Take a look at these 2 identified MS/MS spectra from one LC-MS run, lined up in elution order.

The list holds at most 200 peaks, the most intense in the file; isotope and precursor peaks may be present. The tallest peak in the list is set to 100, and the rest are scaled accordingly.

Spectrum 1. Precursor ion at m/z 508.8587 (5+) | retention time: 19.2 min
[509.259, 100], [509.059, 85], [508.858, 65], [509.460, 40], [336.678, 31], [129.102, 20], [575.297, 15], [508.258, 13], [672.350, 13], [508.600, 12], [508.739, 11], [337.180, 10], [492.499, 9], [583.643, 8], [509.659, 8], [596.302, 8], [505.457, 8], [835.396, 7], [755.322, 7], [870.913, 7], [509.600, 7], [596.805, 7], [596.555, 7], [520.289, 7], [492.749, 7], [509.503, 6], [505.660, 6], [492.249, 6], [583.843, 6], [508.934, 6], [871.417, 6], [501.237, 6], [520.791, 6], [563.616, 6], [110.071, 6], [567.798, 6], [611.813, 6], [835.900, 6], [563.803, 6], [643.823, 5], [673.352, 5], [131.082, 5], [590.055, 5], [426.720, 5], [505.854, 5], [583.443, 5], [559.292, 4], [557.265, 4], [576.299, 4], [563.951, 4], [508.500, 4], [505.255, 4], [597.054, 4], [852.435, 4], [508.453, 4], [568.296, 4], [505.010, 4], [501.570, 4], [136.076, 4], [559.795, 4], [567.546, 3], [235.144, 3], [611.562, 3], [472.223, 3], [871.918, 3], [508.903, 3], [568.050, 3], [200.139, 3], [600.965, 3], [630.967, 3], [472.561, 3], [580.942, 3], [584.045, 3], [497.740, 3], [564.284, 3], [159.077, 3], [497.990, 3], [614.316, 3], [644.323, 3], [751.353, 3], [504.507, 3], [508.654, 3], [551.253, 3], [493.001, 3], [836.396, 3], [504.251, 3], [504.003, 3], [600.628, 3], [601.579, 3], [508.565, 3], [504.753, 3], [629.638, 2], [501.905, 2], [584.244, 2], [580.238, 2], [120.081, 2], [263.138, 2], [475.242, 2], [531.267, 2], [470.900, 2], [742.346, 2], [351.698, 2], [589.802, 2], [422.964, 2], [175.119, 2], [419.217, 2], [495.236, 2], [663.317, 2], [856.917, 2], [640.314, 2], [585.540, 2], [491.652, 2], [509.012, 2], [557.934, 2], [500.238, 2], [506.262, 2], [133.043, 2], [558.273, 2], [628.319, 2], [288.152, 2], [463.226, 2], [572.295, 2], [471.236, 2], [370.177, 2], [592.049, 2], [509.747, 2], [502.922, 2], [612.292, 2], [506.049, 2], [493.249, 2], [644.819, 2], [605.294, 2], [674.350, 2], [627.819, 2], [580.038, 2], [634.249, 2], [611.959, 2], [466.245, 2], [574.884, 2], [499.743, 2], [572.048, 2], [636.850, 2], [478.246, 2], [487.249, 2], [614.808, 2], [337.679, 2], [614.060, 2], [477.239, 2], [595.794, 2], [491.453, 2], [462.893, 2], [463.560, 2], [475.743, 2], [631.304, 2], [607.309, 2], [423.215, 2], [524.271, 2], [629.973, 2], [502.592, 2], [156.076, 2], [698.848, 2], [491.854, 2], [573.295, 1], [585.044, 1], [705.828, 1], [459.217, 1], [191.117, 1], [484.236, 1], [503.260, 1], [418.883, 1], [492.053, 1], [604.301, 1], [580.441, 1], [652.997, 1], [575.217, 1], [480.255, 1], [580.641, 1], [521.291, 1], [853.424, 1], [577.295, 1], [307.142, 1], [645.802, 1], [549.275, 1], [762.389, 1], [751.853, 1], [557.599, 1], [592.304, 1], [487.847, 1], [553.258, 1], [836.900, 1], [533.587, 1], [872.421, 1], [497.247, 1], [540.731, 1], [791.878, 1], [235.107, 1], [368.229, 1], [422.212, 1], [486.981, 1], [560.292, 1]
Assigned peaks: 110.071 -> Imm-H, 131.082 -> a_2, 133.043 -> Imm-C(cam), 159.077 -> b_2, 175.119 -> y_1, 200.139 -> internal-AK, 288.152 -> y_5²⁺, 336.678 -> y_6²⁺, 337.180 -> y_6²⁺ iso1, 337.679 -> y_6²⁺ iso2, 368.229 -> internal-PAAK, 370.177 -> b_7²⁺, 418.883 -> b_12³⁺, 419.217 -> b_12³⁺ iso1, 426.720 -> b_8²⁺, 466.245 -> b_9-H2O²⁺, 472.223 -> b_13³⁺, 472.561 -> b_13³⁺ iso1, 475.242 -> b_9²⁺, 475.743 -> b_9²⁺ iso1, 478.246 -> y_4, 491.453 -> y_23⁵⁺, 491.652 -> y_23⁵⁺ iso1, 491.854 -> y_23⁵⁺ iso2, 492.053 -> y_23⁵⁺ iso3, 501.237 -> b_14³⁺, 501.570 -> b_14³⁺ iso1, 501.905 -> b_14³⁺ iso2, 505.255 -> p-H2O⁵⁺, 505.457 -> p-NH3⁵⁺, 505.660 -> p-NH3⁵⁺ iso1, 508.858 -> p⁵⁺, 520.289 -> y_10²⁺, 520.791 -> y_10²⁺ iso1, 521.291 -> y_10²⁺ iso2, 531.267 -> y_15³⁺, 533.587 -> b_15³⁺, 557.265 -> b_16³⁺, 557.599 -> b_16³⁺ iso1, 557.934 -> b_16³⁺ iso2, 558.273 -> b_16³⁺ iso3, 559.292 -> b_11²⁺, 559.795 -> b_11²⁺ iso1, 560.292 -> b_11²⁺ iso2, 563.616 -> y_16³⁺, 563.803 -> y_11²⁺, 563.951 -> y_16³⁺ iso1, 564.284 -> y_16³⁺ iso2, 575.297 -> y_5, 576.299 -> y_5 iso1, 580.942 -> b_17³⁺, 627.819 -> b_12²⁺, 628.319 -> b_12²⁺ iso1, 643.823 -> y_12²⁺, 644.323 -> y_12²⁺ iso1, 644.819 -> y_12²⁺ iso2, 672.350 -> y_6, 673.352 -> y_6 iso1, 674.350 -> y_6 iso2, 742.346 -> b_14-H2O²⁺, 751.353 -> b_14²⁺, 751.853 -> b_14²⁺ iso1, 835.396 -> b_16²⁺, 835.900 -> b_16²⁺ iso1, 836.396 -> b_16²⁺ iso2, 836.900 -> b_16²⁺ iso3, 852.435 -> b_8, 870.913 -> b_17²⁺, 871.417 -> b_17²⁺ iso1, 871.918 -> b_17²⁺ iso2, 872.421 -> b_17²⁺ iso3
Putative IDs:
* SADHRATLPPAHC[+57.0215]SPAAKPPATMR, probability 99%
Calculated monoisotopic mass: 2539.2536 Da
Precursor mass error: +1.4 ppm
Order not fixed by the main ion series: D3-T7, P10-A11, A21-M23

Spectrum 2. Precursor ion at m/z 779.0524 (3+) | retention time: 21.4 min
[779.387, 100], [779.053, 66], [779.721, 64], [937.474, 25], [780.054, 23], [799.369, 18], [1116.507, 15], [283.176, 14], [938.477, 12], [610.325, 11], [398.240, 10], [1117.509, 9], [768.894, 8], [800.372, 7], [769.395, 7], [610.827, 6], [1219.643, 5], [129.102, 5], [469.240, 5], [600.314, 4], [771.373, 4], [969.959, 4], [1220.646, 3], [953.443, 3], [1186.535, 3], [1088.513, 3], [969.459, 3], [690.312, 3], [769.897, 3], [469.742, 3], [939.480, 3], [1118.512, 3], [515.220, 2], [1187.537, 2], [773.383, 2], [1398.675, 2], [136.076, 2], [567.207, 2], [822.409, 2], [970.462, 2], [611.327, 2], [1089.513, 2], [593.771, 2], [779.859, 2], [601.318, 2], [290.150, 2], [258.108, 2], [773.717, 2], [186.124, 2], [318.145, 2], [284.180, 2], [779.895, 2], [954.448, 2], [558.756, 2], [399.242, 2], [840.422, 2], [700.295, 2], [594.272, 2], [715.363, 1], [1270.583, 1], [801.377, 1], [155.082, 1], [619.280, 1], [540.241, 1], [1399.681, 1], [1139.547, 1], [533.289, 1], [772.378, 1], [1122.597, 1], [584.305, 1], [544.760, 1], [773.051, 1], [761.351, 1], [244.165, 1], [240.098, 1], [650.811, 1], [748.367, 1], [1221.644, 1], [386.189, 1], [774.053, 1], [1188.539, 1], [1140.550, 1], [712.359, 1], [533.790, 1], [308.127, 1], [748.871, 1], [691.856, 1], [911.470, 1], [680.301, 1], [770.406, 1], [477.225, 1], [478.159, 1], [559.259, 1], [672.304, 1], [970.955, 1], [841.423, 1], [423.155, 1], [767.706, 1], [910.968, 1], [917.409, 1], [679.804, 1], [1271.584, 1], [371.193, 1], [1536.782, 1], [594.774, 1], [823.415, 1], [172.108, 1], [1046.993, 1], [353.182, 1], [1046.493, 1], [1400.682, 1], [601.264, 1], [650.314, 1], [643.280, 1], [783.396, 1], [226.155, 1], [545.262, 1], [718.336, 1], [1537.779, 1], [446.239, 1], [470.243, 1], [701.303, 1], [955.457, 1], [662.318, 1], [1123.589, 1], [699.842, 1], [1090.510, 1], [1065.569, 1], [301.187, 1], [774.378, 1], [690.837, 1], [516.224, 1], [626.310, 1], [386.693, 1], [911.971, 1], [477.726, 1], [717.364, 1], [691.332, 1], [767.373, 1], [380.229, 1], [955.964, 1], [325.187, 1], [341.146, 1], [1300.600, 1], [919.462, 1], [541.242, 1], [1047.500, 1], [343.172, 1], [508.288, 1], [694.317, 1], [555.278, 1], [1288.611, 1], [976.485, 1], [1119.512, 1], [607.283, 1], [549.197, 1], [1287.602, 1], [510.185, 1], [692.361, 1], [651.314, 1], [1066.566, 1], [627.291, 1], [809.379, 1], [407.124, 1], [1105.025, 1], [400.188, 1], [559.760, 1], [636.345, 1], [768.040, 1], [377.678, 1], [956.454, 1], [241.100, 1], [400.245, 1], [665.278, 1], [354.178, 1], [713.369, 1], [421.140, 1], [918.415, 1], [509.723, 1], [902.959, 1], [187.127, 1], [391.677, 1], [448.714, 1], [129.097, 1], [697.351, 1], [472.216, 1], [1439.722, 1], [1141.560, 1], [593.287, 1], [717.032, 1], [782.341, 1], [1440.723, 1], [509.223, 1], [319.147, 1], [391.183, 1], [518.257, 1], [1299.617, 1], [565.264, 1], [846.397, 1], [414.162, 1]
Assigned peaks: 129.102 -> y_1-H2O, 136.076 -> Imm-Y, 155.082 -> internal-PG, 186.124 -> internal-GK, 187.127 -> internal-GK iso1, 226.155 -> y_2-H2O, 244.165 -> y_2, 283.176 -> y_3-H2O, 284.180 -> y_3-H2O iso1, 301.187 -> y_3, 318.145 -> internal-PGY, 319.147 -> internal-PGY iso1, 341.146 -> internal-GEPG, 343.172 -> b_3, 354.178 -> internal-PGAQ, 380.229 -> y_4-H2O, 391.183 -> b_8-H2O²⁺, 391.677 -> b_8-NH3²⁺, 398.240 -> y_4, 399.242 -> y_4 iso1, 400.245 -> y_4 iso2, 446.239 -> internal-YPGK, 448.714 -> b_9²⁺, 469.240 -> y_10²⁺, 469.742 -> y_10²⁺ iso1, 470.243 -> y_10²⁺ iso2, 472.216 -> internal-PGYPG, 477.225 -> b_10²⁺, 477.726 -> b_10²⁺ iso1, 508.288 -> internal-PGKPGA, 515.220 -> b_5, 516.224 -> b_5 iso1, 533.289 -> y_11²⁺, 533.790 -> y_11²⁺ iso1, 540.241 -> internal-PGAQGE, 541.242 -> internal-PGAQGE iso1, 558.756 -> b_11²⁺, 559.259 -> b_11²⁺ iso1, 559.760 -> b_11²⁺ iso2, 584.305 -> y_6, 600.314 -> internal-PGYPGK, 601.318 -> internal-PGYPGK iso1, 607.283 -> b_12²⁺, 610.325 -> y_13²⁺, 610.827 -> y_13²⁺ iso1, 611.327 -> y_13²⁺ iso2, 643.280 -> b_6, 672.304 -> a_7, 690.837 -> b_14-H2O²⁺, 691.856 -> y_14²⁺, 692.361 -> y_14²⁺ iso1, 699.842 -> b_14²⁺, 700.295 -> b_7, 701.303 -> b_7 iso1, 712.359 -> y_7, 717.032 -> y_22³⁺, 717.364 -> y_22³⁺ iso1, 748.367 -> b_15²⁺, 748.871 -> b_15²⁺ iso1, 768.894 -> y_16²⁺, 769.395 -> y_16²⁺ iso1, 769.897 -> y_16²⁺ iso2, 771.373 -> a_8, 772.378 -> a_8 iso1, 773.051 -> p-H2O³⁺, 773.383 -> p-NH3³⁺, 773.717 -> p-NH3³⁺ iso1, 774.053 -> p-NH3³⁺ iso2, 779.053 -> p³⁺, 779.387 -> p³⁺ iso1, 779.721 -> p³⁺ iso2, 780.054 -> p³⁺ iso3, 782.341 -> b_8-NH3, 783.396 -> y_8, 799.369 -> b_8, 800.372 -> b_8 iso1, 801.377 -> b_8 iso2, 822.409 -> y_9-H2O, 823.415 -> y_9-H2O iso1, 840.422 -> y_9, 841.423 -> y_9 iso1, 910.968 -> y_19²⁺, 911.470 -> y_19²⁺ iso1, 911.971 -> y_19²⁺ iso2, 919.462 -> y_10-H2O, 937.474 -> y_10, 938.477 -> y_10 iso1, 939.480 -> y_10 iso2, 953.443 -> b_10, 954.448 -> b_10 iso1, 955.457 -> b_10 iso2, 956.454 -> b_10 iso3, 969.459 -> b_20²⁺, 969.959 -> b_20²⁺ iso1, 970.462 -> b_20²⁺ iso2, 970.955 -> b_20²⁺ iso3, 1046.493 -> b_22²⁺, 1046.993 -> b_22²⁺ iso1, 1047.500 -> b_22²⁺ iso2, 1065.569 -> y_11, 1066.566 -> y_11 iso1, 1088.513 -> a_11, 1089.513 -> a_11 iso1, 1090.510 -> a_11 iso2, 1116.507 -> b_11, 1117.509 -> b_11 iso1, 1118.512 -> b_11 iso2, 1119.512 -> b_11 iso3, 1122.597 -> y_12, 1219.643 -> y_13, 1220.646 -> y_13 iso1, 1221.644 -> y_13 iso2, 1270.583 -> b_13, 1271.584 -> b_13 iso1, 1398.675 -> b_14, 1399.681 -> b_14 iso1, 1400.682 -> b_14 iso2, 1439.722 -> y_15, 1440.723 -> y_15 iso1, 1536.782 -> y_16, 1537.779 -> y_16 iso1
Putative IDs:
* GERGDQGVPGYPGKPGAQGEPGPK, probability 99%
Calculated monoisotopic mass: 2334.1353 Da
Precursor mass error: +0.0 ppm
Order not fixed by the main ion series: G1-E2, G4-D5, G19-E20, P23-K24

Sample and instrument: Fragmented using HCD. No biological sample was used; the peptides were synthesised.